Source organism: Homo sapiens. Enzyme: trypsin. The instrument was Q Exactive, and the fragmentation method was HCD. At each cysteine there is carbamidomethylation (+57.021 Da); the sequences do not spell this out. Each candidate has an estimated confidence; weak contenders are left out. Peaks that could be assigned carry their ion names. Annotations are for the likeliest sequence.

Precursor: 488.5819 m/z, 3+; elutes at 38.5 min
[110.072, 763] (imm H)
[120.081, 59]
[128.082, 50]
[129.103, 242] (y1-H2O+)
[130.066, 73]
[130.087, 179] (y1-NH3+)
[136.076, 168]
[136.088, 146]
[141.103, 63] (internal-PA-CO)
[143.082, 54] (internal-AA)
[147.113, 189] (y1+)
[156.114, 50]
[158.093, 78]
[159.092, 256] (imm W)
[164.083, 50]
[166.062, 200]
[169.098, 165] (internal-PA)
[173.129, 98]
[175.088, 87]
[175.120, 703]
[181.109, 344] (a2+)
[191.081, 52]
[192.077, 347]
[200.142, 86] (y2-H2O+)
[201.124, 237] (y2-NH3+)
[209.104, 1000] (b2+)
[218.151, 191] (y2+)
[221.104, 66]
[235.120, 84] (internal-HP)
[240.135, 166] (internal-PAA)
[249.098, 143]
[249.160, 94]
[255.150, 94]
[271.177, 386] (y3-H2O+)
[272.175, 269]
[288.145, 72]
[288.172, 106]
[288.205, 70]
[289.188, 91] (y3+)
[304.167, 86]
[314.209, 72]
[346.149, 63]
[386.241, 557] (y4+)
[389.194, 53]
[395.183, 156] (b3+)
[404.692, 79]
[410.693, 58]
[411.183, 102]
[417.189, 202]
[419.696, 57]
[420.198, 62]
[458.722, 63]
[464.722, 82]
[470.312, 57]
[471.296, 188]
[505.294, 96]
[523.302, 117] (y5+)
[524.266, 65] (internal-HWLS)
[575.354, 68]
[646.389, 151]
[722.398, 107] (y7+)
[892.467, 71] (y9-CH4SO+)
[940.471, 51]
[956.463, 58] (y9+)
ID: AHWLSM[+15.9949]AQHPAAK
P(correct): 80%
Other candidates: AHW[+15.9949]LSMAQHPAAK (confidence 20%)
Protein's organism: Homo sapiens